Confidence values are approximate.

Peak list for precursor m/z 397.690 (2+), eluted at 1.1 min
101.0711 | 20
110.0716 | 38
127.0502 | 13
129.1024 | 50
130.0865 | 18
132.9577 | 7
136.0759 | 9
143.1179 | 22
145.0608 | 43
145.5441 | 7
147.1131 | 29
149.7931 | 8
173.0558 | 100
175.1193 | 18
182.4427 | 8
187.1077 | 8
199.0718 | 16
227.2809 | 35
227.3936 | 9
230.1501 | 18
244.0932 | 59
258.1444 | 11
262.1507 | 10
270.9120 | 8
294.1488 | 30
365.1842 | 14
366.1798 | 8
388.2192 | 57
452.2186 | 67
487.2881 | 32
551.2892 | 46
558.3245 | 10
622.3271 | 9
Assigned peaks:
m/z 147.11: y1
m/z 294.15: y2
m/z 365.18: y3
m/z 452.22: y4
m/z 551.29: y5
m/z 622.33: y6
m/z 173.06: b2
m/z 244.09: b3
m/z 129.10: y1-H2O
m/z 130.09: y1-NH3
m/z 230.15: y2-CH4SO
m/z 388.22: y4-CH4SO
m/z 487.29: y5-CH4SO
m/z 558.32: y6-CH4SO
m/z 145.06: a2
m/z 187.11: internal VS
m/z 258.14: internal AVS
Candidate sequences:
* DGAVSAM[+15.9949]K | near certain, 99%
Modified residues: oxidation on M7
Chemical formula: C31H55N9O13S
Monoisotopic mass: 793.3640 Da
Matched intensity: 72%
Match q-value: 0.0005
Order taken from the database: D1-G2

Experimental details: Protease: trypsin. Frag. method: HCD.